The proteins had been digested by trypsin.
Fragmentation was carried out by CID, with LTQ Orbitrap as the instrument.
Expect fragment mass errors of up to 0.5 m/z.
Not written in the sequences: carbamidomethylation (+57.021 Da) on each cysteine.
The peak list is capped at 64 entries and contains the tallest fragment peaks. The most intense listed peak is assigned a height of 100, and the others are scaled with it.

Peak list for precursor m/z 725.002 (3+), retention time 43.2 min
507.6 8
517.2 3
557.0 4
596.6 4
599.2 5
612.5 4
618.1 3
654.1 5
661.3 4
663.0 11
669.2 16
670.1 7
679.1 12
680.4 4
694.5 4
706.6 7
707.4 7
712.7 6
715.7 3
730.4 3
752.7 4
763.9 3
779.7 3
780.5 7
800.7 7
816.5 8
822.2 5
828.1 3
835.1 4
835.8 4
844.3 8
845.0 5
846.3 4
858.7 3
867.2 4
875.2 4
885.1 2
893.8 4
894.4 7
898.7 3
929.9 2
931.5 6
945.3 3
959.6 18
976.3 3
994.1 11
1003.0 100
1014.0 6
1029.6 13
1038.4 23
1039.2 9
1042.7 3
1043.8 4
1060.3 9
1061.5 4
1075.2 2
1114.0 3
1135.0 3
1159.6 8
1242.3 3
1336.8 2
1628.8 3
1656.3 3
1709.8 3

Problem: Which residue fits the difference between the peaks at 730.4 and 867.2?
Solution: The gap amounts to 136.8; the matching residue is histidine (H) at residue mass 137.1.

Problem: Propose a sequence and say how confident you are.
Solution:
1) PASMVEDHFVEDFSSYKGK	secure

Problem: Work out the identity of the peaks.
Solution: {"507.6": "b9 2+", "663.0": "y17-H2O 3+", "669.2": "y6 or y17 3+", "679.1": "b12 2+", "730.4": "b7", "752.7": "b13 2+", "816.5": "y7", "844.3": "y14 2+", "867.2": "b8", "893.8": "y15 2+", "931.5": "y8", "959.6": "y16 2+", "994.1": "y17-H2O 2+", "1003.0": "y17 2+", "1014.0": "b18 2+", "1029.6": "y18-H2O 2+", "1038.4": "y18 2+", "1060.3": "y9", "1061.5": "y9 M+1", "1159.6": "y10"}